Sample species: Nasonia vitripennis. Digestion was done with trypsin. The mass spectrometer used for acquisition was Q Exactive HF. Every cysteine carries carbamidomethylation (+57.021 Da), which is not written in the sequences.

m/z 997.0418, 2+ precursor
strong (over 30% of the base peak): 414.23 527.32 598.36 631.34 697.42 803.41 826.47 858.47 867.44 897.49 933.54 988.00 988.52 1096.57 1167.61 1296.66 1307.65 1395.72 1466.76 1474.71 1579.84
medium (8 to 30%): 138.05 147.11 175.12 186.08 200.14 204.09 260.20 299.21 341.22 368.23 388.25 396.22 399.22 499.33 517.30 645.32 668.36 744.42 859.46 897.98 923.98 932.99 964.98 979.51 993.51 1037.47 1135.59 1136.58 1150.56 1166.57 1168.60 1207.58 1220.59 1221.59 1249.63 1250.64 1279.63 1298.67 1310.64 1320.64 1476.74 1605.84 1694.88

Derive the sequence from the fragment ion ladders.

The precursor is at m/z 997.0418, its charge is 2+, and its neutral mass is 1992.069 Da.

The y ions, taken from the C-terminus, build up from water plus a proton (19.018):
y1 147.11: +128.09 = K
y2 260.20: +113.09 = L/I
y3 388.25: +128.05 = Q
y4 517.30: +129.05 = E
y5 631.34: +114.04 = N
y6 744.42: +113.08 = L/I
y7 858.47: +114.05 = N
y9 1096.57: +238.10 = possibly H + T
y10 1167.61: +71.04 = A
y11 1296.66: +129.05 = E
y12 1395.72: +99.06 = V
y13 1466.76: +71.04 = A
y14 1579.84: +113.08 = L/I
y15 1694.88: +115.04 = D
From the final y ion to the whole peptide (MH+): 298.20 = a gap, not read here

b ions read from the N-terminal end; the starting point is a proton (1.007):
b2 200.14: +199.13 = possibly A + K
b3 299.21: +99.07 = V
b4 414.23: +115.02 = D
b5 527.32: +113.09 = L/I
b6 598.36: +71.04 = A
b7 697.42: +99.06 = V
b8 826.47: +129.05 = E

That gives [199.13]VDLAVEA[238.10]NLNEQLK; these steps do not settle the rest. L = Leu or Ile.

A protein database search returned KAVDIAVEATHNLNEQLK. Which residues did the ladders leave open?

199.13 = KA (calculated 199.132)
238.10 = TH (calculated 238.107)
Its calculated mass is 1992.064 Da, and the precursor gives 1992.069.

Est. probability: 99%
Fragment ions: y1 = 147.11 | y2 = 260.20 | y3 = 388.25 | y4 = 517.30 | y5 = 631.34 | y6 = 744.42 | y7 = 858.47 | y9 = 1096.57 | y10 = 1167.61 | y11 = 1296.66 | y12 = 1395.72 | y13 = 1466.76 | y14 = 1579.84 | y15 = 1694.88 | y17++ = 932.99 | b2 = 200.14 | b3 = 299.21 | b4 = 414.23 | b5 = 527.32 | b6 = 598.36 | b7 = 697.42 | b8 = 826.47 | b15++ = 803.41 | b16++ = 867.44 | b17++ = 923.98 | y11-NH3 = 1279.63 | b4-H2O = 396.22 | precursor-NH3++ = 988.52 | internal-AVDI = 399.22